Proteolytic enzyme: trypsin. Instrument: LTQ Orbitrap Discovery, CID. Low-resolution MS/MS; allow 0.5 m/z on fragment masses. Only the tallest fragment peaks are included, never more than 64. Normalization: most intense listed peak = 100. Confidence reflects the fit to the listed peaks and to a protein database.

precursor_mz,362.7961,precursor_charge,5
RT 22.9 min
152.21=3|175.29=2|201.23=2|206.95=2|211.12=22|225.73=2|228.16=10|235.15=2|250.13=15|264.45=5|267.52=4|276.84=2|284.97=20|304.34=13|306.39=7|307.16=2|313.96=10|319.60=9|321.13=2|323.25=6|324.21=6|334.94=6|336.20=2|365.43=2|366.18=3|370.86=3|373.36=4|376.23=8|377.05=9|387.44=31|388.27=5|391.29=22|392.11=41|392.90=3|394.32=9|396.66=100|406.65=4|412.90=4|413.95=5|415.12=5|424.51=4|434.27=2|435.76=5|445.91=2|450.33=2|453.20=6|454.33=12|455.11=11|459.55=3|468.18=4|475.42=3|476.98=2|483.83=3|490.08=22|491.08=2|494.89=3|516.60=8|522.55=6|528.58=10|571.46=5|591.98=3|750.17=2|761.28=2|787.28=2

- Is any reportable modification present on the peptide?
  Yes, this peptide carries oxidation on M11.

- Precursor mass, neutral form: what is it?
  1808.944 Da, found by subtracting 1.00728 from the m/z and multiplying the difference by 5.

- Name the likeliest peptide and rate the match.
  #1 ARPESKPHKQM(+15.99)LSER, probability 0.98

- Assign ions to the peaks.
    211.12 b2-17
  228.16 b2
  304.34 y2
  387.44 b10^3
  391.29 y3
  454.33 b4 or y7^2
  516.60 b9^2
  528.58 y13^3

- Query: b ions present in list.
  b2, b9 and b10.

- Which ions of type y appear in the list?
  y2, y3 and y13.